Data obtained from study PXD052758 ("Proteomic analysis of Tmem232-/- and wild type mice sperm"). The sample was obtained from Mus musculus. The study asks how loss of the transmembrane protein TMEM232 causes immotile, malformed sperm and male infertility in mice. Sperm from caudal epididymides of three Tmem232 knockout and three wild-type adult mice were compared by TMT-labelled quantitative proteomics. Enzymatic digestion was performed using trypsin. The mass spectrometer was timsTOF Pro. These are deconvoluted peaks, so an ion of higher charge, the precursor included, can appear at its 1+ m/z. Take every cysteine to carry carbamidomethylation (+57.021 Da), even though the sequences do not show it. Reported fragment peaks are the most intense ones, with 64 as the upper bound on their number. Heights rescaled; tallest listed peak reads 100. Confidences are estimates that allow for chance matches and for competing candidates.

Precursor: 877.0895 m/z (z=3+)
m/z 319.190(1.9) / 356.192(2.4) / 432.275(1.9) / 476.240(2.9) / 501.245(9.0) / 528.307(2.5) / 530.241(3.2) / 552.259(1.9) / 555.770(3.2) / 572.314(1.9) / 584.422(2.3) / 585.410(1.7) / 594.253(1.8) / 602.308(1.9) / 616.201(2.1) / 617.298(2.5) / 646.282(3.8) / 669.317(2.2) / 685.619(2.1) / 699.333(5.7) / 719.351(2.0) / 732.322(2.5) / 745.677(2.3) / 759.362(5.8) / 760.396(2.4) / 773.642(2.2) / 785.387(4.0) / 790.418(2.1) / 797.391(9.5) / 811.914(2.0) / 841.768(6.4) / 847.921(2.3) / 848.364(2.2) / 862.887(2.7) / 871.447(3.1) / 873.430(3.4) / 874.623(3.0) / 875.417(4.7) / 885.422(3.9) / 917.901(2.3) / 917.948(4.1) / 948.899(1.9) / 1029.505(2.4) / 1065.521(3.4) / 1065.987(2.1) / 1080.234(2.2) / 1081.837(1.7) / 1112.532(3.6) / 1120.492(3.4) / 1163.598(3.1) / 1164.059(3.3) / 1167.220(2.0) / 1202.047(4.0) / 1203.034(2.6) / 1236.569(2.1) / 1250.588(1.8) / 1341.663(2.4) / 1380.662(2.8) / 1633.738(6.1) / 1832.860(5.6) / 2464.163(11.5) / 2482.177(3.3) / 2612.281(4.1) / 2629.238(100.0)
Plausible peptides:
#1 IIFEDDRCLAFHDISPQAPTHF (confidence 90%)
Modifications: only the fixed ones; Elemental formula: C119H173N31O35S; Precursor error: +1.4 ppm; Intensity explained: 53%; Cleavages seen: 10 of 21; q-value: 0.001; Protein match: Adenosine 5'-monophosphoramidase HINT1 (Hint1, P70349); Location: 31-52; Taxon: Mus musculus; Cleavage: one end was not made by the enzyme
Annotated peaks: y4 501.245, b10²⁺ 617.298, b12²⁺ 759.362, y7 797.391, b14²⁺ 873.430, b17²⁺ 1029.505, y10 1112.532, b20²⁺ 1164.059, y20²⁺ 1202.047, b11 1380.662, b15 1832.860, b21 2464.163, precursor 2629.238